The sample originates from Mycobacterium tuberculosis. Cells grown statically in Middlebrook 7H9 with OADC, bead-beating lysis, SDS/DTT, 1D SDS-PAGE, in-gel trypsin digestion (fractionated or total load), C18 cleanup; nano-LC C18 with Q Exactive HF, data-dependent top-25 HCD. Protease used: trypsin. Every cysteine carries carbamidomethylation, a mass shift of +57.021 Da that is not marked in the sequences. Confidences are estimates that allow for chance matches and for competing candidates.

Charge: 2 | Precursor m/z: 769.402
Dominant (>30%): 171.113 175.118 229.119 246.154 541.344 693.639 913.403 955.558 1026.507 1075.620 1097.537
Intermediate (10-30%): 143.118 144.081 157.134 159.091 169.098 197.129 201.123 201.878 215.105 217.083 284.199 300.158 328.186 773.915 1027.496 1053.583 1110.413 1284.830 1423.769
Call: VDLLALASDAAHDAR
How sure: 0.99
Runners-up: -
Molecular formula: C65H108N20O23; Theoretical neutral mass: 1536.7896 Da; Bond coverage: 7 of 14; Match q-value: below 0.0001; Taxon: Mycobacterium tuberculosis; Precursor neutral mass: 1536.789 Da
Annotation: 175.118 is y1, 215.105 is b2, 246.154 is y2, 328.186 is b3, 913.403 is y9, 1026.507 is y10, 1097.537 is y11